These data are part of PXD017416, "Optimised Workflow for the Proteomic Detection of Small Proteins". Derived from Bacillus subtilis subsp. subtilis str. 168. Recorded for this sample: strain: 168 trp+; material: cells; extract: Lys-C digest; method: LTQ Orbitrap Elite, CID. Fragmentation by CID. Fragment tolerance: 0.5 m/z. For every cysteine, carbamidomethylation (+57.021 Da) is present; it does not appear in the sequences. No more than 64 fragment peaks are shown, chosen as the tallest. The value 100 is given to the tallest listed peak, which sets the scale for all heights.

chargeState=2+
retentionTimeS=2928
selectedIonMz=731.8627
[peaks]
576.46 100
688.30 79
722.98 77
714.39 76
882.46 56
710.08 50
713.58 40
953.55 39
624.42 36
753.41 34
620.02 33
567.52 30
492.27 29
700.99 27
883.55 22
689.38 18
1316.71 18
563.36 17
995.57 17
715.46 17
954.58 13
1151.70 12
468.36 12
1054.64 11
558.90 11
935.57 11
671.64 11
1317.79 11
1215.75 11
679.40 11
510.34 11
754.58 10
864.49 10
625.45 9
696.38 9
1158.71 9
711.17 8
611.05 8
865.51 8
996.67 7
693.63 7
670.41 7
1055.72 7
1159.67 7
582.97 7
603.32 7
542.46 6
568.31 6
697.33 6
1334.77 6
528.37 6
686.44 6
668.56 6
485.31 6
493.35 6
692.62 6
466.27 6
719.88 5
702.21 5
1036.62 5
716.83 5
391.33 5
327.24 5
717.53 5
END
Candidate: (-17.03)-QLSPTAEERYGTK [almost certain]
Mods: cyclisation to pyroglutamate on the N-terminus
Molecular formula: C63H99N17O23
Calculated monoisotopic mass: 1461.7100 Da
Mass error: +0.6 ppm
Explained intensity: 58%
Cleavages seen: 11 of 12
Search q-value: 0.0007
Protein match: Dihydrolipoyllysine-residue acetyltransferase component of acetoin cleaving system (acoC, O31550)
Protein positions: 214-226
What each peak is: y10^2 at 576.46 | precursor-H2O^2 at 722.98 | y7 at 882.46 | y8 at 953.55 | y5 at 624.42 | y6 at 753.41 | y11^2 at 620.02 | y10-H2O^2 at 567.52 | b5-H2O at 492.27 | y7 M+1 at 883.55 | b12 at 1316.71 | b6-H2O at 563.36 | b9 at 995.57 | y8 M+1 at 954.58 | y10 at 1151.70 | y4 at 468.36 | y9 at 1054.64 | y8-H2O at 935.57 | b12 M+1 at 1317.79 | b11 at 1215.75 | b5 at 510.34 | y6 M+1 at 754.58 | y7-H2O at 864.49 | y5 M+1 at 625.45 | b10 at 1158.71 | b9 M+1 at 996.67 | y9 M+1 at 1055.72 | b10 M+1 at 1159.67 | y12-NH3 at 1334.77 | y9-H2O at 1036.62 | b4-H2O at 391.33